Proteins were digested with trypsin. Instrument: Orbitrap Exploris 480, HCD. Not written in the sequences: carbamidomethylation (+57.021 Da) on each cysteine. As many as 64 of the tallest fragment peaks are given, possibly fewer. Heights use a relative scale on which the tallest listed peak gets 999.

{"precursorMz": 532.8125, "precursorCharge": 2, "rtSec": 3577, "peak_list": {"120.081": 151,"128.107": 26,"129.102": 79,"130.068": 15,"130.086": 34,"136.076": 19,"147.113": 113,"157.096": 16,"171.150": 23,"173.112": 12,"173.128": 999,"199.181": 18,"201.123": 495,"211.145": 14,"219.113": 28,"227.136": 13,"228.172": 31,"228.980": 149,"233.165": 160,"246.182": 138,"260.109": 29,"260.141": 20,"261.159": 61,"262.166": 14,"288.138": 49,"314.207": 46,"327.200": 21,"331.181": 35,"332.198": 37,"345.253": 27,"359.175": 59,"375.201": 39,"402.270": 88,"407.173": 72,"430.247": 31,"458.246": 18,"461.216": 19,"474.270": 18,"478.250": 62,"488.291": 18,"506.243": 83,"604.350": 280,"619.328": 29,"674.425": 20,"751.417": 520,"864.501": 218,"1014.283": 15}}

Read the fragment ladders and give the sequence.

The precursor at m/z 532.8125 with charge 2+ has a neutral mass of 1063.610 Da.

Reading from the C-terminal end, the y series starts at water plus a proton (19.018):
y1 147.113: +128.095 = K
y2 246.182: +99.069 = V
y3 345.253: +99.071 = V
y4 402.270: +57.017 = G
y6 604.350: +202.080 = a gap that fits A + M, or T + T (order open)
y7 751.417: +147.067 = F
y8 864.501: +113.084 = L/I
Going from the last y ion to the whole peptide (MH+): 200.12 = a gap that fits L/I + S, or T + V (order open)

The b ladder begins at 1.007 (a proton) and is read from the N-terminus:
b2 201.123: +200.116 = a gap that fits L/I + S, or T + V (order open)
b3 314.207: +113.084 = L/I

Putting the steps together: (200.116 Da)LF(202.080 Da)GVVK. This is not a full sequence. I and L are not distinguished.

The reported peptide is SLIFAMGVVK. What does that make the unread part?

Gap 200.116 -> SL (200.116)
Gap 202.080 -> AM (202.078)
The peptide's calculated mass is 1063.610 Da.

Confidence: 99%
Peak identities:
120.081: imm F
129.102: y1-H2O
130.086: y1-NH3
147.113: y1
157.096: internal GV
173.128: a2
201.123: b2
219.113: internal FA
228.172: y2-H2O
233.165: internal IF-CO
246.182: y2
261.159: internal IF
288.138: internal MGV
314.207: b3
332.198: internal IFA
345.253: y3
359.175: internal AMGV
402.270: y4
407.173: internal FAMG
604.350: y6
751.417: y7
864.501: y8